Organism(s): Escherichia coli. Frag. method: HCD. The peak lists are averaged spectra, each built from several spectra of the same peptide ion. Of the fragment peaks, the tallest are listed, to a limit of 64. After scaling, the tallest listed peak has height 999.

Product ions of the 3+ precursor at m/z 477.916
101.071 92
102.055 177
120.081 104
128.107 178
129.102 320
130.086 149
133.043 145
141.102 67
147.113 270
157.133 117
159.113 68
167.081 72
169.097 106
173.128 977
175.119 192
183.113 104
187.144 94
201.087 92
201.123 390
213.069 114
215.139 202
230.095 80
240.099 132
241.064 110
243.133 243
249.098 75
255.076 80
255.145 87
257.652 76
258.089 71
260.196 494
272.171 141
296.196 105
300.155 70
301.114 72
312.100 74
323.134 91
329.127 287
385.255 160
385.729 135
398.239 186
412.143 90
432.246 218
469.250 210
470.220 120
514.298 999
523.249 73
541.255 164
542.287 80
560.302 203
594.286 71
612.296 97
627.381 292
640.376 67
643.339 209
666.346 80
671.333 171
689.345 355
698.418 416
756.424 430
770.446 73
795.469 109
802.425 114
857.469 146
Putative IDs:
* TVEAASALEQGDLK (confidence 99%)
Formula: C60H102N16O24; Share of listed intensity explained: 39%; Protein: Galactokinase (galK, P0A6T3); Location: 275-288; Taxon: Escherichia coli; Order not shown by the fragments: T1-V2, E3-A7, G11-D12
Explained peaks:
101.071: imm Q
102.055: imm E
129.102: y1-18
130.086: y1-17
147.113: y1
173.128: a2
183.113: b2-18
201.123: b2
260.196: y2
300.155: internal VEA
301.114: internal QGD
432.246: y4
541.255: b6-18
542.287: y5-18
560.302: y5
612.296: b7-18
671.333: y6-18
689.345: y6
802.425: y7